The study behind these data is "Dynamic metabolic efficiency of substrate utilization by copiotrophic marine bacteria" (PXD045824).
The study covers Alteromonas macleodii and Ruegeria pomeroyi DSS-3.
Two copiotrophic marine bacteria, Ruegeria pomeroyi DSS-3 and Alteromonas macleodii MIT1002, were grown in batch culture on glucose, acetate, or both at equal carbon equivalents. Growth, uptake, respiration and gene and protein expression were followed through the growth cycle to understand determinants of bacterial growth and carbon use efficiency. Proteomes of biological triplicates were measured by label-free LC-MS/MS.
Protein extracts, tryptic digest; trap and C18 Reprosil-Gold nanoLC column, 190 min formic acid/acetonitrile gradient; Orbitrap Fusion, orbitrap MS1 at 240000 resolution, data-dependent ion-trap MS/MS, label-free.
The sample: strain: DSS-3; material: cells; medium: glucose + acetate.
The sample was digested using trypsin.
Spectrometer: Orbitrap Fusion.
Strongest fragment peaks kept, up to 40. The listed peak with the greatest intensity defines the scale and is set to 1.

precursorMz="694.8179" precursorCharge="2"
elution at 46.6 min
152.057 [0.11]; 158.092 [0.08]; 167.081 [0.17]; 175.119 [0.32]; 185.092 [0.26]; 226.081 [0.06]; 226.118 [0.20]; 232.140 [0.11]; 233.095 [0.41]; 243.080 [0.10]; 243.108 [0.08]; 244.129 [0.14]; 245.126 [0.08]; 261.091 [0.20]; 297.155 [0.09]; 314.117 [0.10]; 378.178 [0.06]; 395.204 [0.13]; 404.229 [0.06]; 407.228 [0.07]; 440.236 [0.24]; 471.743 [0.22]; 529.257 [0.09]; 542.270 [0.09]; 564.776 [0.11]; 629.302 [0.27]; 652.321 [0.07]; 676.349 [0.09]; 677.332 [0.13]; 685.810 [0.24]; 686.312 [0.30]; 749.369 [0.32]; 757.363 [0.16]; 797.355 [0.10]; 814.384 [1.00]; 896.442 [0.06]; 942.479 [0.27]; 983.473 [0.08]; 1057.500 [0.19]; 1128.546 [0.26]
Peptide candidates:
#1 EMADKGQSFYGR	almost certain
Mods: none
Elemental formula: C59H89N17O20S
Precursor mass error: +1.6 ppm
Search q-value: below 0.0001
Protein: Fatty oxidation complex, alpha subunit (fabJ-1, Q5LPC8)
Neutral mass: 1387.621 Da
Peak assignments: 158.092 y1-NH3, 175.119 y1, 232.140 y2, 233.095 a2, 243.080 b2-H2O, 244.129 internal-DK, 261.091 b2, 314.117 b3-H2O, 378.178 y3-NH3, 395.204 y3, 471.743 y8++, 529.257 y9++, 542.270 y4, 564.776 y10++, 629.302 y5, 685.810 prec-H2O++, 686.312 prec-H2O++ iso1, 757.363 y6, 797.355 y7-NH3, 814.384 y7, 942.479 y8, 1057.500 y9, 1128.546 y10